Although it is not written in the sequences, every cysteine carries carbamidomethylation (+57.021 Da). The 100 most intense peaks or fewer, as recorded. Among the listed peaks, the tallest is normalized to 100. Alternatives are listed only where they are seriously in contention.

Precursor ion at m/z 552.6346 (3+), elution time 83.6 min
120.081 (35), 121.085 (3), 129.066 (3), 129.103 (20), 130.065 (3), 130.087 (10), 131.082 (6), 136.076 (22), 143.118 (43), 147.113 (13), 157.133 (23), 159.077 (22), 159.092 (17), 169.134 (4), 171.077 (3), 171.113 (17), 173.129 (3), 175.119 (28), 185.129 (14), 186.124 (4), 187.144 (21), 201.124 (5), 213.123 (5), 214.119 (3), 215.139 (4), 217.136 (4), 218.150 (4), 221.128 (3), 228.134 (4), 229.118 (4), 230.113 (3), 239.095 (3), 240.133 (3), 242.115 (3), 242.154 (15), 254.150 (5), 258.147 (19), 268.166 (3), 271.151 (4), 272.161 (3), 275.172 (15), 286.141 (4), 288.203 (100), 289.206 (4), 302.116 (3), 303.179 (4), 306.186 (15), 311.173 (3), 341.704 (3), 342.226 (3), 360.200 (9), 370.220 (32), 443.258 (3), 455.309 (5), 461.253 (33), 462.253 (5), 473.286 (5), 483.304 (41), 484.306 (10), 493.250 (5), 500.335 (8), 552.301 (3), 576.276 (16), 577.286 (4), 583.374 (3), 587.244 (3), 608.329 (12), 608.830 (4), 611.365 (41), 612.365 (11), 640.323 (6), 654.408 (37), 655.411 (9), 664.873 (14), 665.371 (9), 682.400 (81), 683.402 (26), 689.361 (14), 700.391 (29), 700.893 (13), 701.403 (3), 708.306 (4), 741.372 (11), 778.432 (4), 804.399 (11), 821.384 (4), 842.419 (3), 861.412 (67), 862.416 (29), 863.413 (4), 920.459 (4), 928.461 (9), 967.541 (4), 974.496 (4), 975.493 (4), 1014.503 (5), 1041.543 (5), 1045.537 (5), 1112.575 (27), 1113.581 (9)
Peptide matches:
* RNVIQAIGDIDWGAK [secure]
Modified residues: none; Formula: C73H118N22O22; Calculated mass: 1654.8791 Da; Mass error: +1.7 ppm; Bonds covered: 13 of 14; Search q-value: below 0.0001; Species: Paracoccus denitrificans; Order taken from the database: R1-N2
Peak labels:
129.066 → GA internal
129.103 → y1-H2O
130.087 → y1-NH3
143.118 → IG-CO internal
147.113 → y1
157.133 → AI-CO internal
159.092 → imm(W)
171.113 → IG internal
185.129 → AI internal
186.124 → NV-CO internal
201.124 → y2-NH3
214.119 → NV internal
218.150 → y2
229.118 → DI internal
242.154 → b4^2
258.147 → y3-NH3
271.151 → b2
275.172 → y3
286.141 → IGD internal
302.116 → DW internal
306.186 → b5^2
341.704 → b6^2
342.226 → a3
370.220 → b3
455.309 → a4
461.253 → y4
462.253 → y4 M+1
483.304 → b4
484.306 → b4 M+1
576.276 → y5
611.365 → b5
612.365 → b5 M+1
654.408 → a6
655.411 → a6 M+1
682.400 → b6
683.402 → b6 M+1
689.361 → y6
804.399 → y7
861.412 → y8
862.416 → y8 M+1
863.413 → y8 M+2
967.541 → b9
974.496 → y9
975.493 → y9 M+1
1045.537 → y10

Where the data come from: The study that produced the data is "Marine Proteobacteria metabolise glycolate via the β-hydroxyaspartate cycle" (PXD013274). Organism of origin: Paracoccus denitrificans PD1222. Sample details: strain: PD1222; material: cells; time: mid-exponential phase; extract: SDS lysate, tryptic peptides (SP3). The digestion used trypsin. The instrument used was Q Exactive.